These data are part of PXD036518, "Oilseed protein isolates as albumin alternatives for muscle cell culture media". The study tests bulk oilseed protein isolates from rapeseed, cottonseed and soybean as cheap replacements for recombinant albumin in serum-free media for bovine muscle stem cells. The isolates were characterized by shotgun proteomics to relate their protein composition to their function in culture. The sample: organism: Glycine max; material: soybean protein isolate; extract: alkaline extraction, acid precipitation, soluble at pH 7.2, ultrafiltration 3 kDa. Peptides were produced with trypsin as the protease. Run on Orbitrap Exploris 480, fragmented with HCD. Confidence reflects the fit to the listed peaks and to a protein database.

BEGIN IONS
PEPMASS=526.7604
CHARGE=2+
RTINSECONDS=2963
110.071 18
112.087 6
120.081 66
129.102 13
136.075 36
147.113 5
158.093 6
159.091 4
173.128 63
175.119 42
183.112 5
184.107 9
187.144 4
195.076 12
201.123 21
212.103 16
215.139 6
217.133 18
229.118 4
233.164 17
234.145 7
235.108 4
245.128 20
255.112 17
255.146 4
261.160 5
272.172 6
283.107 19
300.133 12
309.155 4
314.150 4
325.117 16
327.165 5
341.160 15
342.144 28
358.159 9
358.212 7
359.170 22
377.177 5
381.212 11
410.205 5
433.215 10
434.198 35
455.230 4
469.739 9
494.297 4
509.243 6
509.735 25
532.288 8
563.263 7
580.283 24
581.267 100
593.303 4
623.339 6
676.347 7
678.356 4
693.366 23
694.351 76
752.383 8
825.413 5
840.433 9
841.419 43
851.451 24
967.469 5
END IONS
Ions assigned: {"Imm-R-NH3": 112.09, "Imm-F": 120.08, "y1-NH3": 158.09, "y1": 175.12, "a2": 184.11, "b2-NH3": 195.08, "b2": 212.10, "internal PF-CO": 217.13, "internal FL-CO": 233.16, "internal PF": 245.13, "internal FL": 261.16, "b3-H2O": 341.16, "b3-NH3": 342.14, "internal PFL": 358.21, "b3": 359.17, "y3": 377.18, "y4": 434.20, "b4-NH3": 455.23, "y8++": 469.74, "y5": 581.27, "b6": 676.35, "y6": 694.35, "y7": 841.42}
Top hit: NPFLFGSN[+0.9840]R
Conf.: 98%
Other candidates: none
Modified residues: deamidation on N8
Monoisotopic mass: 1051.5087 Da
Mass error: -2.3 ppm
Share of listed intensity explained: 54%
Cleavages seen: 7 of 8
Order taken from the database: S7-N8